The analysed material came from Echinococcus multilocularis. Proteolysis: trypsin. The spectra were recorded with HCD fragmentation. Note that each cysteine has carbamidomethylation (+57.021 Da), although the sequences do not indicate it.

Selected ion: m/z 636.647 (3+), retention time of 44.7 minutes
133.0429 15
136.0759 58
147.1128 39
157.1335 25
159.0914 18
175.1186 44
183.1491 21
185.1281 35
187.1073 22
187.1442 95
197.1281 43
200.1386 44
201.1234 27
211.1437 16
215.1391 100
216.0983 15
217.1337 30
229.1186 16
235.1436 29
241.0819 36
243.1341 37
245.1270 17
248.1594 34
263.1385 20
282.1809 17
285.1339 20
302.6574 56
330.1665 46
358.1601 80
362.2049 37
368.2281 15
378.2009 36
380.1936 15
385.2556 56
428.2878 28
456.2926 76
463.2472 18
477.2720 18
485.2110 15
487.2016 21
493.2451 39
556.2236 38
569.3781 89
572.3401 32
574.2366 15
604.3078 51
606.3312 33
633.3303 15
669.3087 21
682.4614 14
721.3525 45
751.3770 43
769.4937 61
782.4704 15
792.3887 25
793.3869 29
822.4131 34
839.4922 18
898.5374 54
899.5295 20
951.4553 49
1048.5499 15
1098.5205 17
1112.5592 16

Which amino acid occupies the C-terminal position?
Lysine, symbol K.

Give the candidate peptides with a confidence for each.
1. ELEIHFAEFADLMNTK (0.99)

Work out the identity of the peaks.
147.1128 [y1], 215.1391 [a2], 243.1341 [b2], 248.1594 [y2], 302.6574 [b5-H2O^2+], 362.2049 [y3], 380.1936 [EIH internal], 485.2110 [HFAE internal], 493.2451 [y4], 604.3078 [b5-H2O], 606.3312 [y5], 721.3525 [y6], 751.3770 [b6-H2O], 792.3887 [y7], 822.4131 [b7-H2O], 951.4553 [b8-H2O], 1098.5205 [b9-H2O]
Another precursor seems to contribute: TLYVIPFSM[Oxidation]GPIGSPLAK, 3+, precursor 636.35. Ions: 378.2009 [b3], 428.2878 [y4], 477.2720 [b4], 572.3401 [y6]